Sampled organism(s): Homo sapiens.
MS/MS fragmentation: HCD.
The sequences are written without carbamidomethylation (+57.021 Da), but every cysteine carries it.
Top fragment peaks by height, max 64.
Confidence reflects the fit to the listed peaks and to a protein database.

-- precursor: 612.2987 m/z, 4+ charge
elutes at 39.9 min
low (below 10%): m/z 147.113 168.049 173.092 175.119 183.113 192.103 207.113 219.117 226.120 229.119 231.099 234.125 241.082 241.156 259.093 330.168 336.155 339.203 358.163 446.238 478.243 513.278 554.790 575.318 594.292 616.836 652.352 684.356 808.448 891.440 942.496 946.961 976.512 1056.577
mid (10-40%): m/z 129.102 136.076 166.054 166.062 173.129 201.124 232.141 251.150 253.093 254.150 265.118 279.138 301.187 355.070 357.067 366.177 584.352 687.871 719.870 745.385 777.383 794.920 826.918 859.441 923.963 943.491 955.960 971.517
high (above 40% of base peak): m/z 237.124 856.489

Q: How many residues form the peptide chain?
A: The peptide has 22 residues.

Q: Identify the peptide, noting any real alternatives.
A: TYATVEEVDAAM[+15.9949]NARPHKVDGR 99%

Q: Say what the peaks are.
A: 175.119 -> y1 | 232.141 -> y2 | 446.238 -> y4 | 808.448 -> y7 | 575.318 -> y10++ | 684.356 -> y12++ | 719.870 -> y13++ | 777.383 -> y14++ | 826.918 -> y15++ | 891.440 -> y16++ | 955.960 -> y17++ | 265.118 -> b2 | 336.155 -> b3 | 652.352 -> y12-CH4SO++ | 687.871 -> y13-CH4SO++ | 745.385 -> y14-CH4SO++ | 794.920 -> y15-CH4SO++ | 859.441 -> y16-CH4SO++ | 923.963 -> y17-CH4SO++ | 946.961 -> y17-H2O++ | 237.124 -> a2 | 330.168 -> int. TVE | 358.163 -> int. VEE | 136.076 -> immonium Y

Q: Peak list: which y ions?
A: y1, y2, y4, y7, y10, y12, y13, y14, y15, y16 and y17.